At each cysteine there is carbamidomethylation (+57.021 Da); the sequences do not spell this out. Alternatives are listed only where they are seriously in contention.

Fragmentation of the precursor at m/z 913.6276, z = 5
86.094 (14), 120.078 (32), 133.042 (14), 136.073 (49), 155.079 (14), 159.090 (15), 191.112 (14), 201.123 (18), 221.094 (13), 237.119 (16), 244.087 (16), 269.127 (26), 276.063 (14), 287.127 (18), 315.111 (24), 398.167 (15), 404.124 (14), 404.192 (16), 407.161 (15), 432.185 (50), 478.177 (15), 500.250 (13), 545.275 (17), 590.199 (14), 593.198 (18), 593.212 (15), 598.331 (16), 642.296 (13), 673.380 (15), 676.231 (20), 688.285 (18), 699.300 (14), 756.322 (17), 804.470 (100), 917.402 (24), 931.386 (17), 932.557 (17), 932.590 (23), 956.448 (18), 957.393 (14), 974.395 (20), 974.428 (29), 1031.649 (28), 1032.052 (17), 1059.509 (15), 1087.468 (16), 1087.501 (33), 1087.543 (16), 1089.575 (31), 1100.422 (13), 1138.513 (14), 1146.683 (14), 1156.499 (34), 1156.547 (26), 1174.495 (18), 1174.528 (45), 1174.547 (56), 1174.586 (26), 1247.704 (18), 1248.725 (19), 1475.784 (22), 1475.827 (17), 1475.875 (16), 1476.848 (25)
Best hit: FACTAHTQGLSPGCYDTYGADIDCQWIDITDVKPGNYILK
Conf.: probable
Mods: only the fixed ones | Elemental formula: C201H299N51O65S3 | Precursor error: +4.3 ppm | Explained intensity: 47% | Backbone bonds with an ion: 12 of 39 | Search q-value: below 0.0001 | Protein: Protein-lysine 6-oxidase (LOX, P28300) | Neutral mass: 4563.102 Da | Order taken from the database: F1-H6, T7-Q8, P12-I22, C24-I27, D28-I29, T30-D31, P34-K40
Peak labels:
mz,ion
86.094,imm(L/I)
120.078,imm(F)
133.042,imm(C(cam))
136.073,imm(Y)
159.090,imm(W)
269.127,int. PGN
404.124,int. DCQ
407.161,int. YGAD
478.177,int. PGCY
545.275,int. PGNYI
688.285,b6
804.470,y7
917.402,b8
932.557,y8
957.393,b9-NH3
974.428,b9
1031.649,y9
1032.052,y17²⁺
1059.509,a10
1087.501,b10
1089.575,y18²⁺
1156.499,b11-H2O
1174.528,b11
1247.704,y11
1475.827,y13

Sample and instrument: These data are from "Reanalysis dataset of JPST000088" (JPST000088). The sample was taken from Homo sapiens. Raw data were re-searched with three search engines and a combined score under target-decoy FDR control. Runs are repeated analyses of the same fibroblast line, with no experimental groups. Human dermal fibroblast proteome digested, analysed without prefractionation on a two-meter-long monolithic silica C18 capillary column coupled to a TripleTOF 5600; searched with ProteinPilot, X!Tandem and Comet at 1% FDR. Proteins were proteolysed with trypsin. The instrument used was TripleTOF 5600.